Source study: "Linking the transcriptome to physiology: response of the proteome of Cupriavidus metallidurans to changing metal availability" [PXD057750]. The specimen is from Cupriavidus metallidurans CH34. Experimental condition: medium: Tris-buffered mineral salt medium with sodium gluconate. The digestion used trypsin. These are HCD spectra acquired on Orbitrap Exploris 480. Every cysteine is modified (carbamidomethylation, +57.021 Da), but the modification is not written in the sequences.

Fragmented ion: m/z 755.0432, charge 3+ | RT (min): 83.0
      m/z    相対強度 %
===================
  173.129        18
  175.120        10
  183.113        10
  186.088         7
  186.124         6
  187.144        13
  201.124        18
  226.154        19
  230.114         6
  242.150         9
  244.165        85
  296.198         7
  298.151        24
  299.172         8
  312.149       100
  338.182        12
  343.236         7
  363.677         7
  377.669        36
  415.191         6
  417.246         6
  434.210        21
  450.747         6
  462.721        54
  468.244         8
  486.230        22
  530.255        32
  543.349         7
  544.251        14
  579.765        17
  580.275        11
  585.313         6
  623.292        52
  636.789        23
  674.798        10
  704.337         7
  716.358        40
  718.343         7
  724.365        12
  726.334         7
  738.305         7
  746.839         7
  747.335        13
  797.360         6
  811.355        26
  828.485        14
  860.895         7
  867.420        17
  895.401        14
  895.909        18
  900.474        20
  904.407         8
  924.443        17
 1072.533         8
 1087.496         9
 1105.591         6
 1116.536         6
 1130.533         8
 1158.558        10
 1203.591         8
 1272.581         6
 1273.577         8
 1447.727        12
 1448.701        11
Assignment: REEAHMLGYANYGEVSLVPK (firm, 99%)
Modifications: none
Chemical formula: C100H155N27O31S
Share of listed intensity explained: 65%
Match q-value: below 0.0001
From protein: oligopeptidase A (prlC, Q1LP49)
Neutral mass: 2262.108 Da
Peak assignments:
- b5++, 312.149
- y2, 244.165
- b8++, 462.721
- b5, 623.292
- b6++, 377.669
- b14++, 811.355
- b11++, 636.789
- b4, 486.230
- b7++, 434.210
- y2-H2O, 226.154
- int. SL, 201.124
- int. SL-CO, 173.129
- b16-NH3++, 895.909
- b10++, 579.765
- b8, 924.443
- b7, 867.420
- b16-H2O++, 895.401
- y8, 828.485
- b9++, 544.251
- int. SL-H2O, 183.113
- b9, 1087.496
- b11 M+1, 1273.577
- b16++, 904.407
- b15++, 860.895
- y5, 543.349
- int. AN, 186.088
- y3, 343.236
- b13++, 746.839
- y10, 1105.591
- b3, 415.191
- b11, 1272.581